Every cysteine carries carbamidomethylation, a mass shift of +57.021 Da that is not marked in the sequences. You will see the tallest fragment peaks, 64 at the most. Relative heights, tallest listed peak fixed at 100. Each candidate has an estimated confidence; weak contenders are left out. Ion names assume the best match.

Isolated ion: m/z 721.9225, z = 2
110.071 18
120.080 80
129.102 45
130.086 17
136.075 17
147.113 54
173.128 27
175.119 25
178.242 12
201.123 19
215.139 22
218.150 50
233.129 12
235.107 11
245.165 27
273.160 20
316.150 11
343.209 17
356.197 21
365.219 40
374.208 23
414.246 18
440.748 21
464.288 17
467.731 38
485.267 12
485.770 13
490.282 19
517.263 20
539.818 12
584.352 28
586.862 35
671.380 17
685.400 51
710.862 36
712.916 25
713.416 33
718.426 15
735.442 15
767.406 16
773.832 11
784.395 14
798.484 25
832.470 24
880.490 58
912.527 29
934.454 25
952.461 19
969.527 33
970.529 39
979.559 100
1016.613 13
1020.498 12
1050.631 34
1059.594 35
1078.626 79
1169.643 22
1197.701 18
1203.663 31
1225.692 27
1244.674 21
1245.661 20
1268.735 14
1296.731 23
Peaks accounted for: 120.08 F immonium; 129.10 y1-H2O; 130.09 y1-NH3; 147.11 y1; 201.12 y2-NH3; 218.15 y2; 365.22 y3; 440.75 b8^2; 464.29 y4; 490.28 b9^2; 539.82 b10^2; 586.86 y11^2; 712.92 precursor-H2O^2; 713.42 precursor-H2O^2 iso1; 767.41 b7; 880.49 b8; 979.56 b9; 1016.61 y10; 1050.63 a10; 1078.63 b10; 1197.70 a11; 1225.69 b11; 1268.74 a12; 1296.73 b12
Sequences that fit:
* [+42.0106]-LDRPVSGLVVFAK	0.50
Precursor neutral mass: 1441.830 Da

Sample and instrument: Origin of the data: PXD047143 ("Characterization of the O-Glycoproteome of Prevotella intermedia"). The specimen is from Prevotella intermedia ATCC 25611 = DSM 20706. Sample details: strain: ATCC 25611. Protein digestion was performed with trypsin. Which instrument and fragmentation? Orbitrap Fusion Lumos and HCD.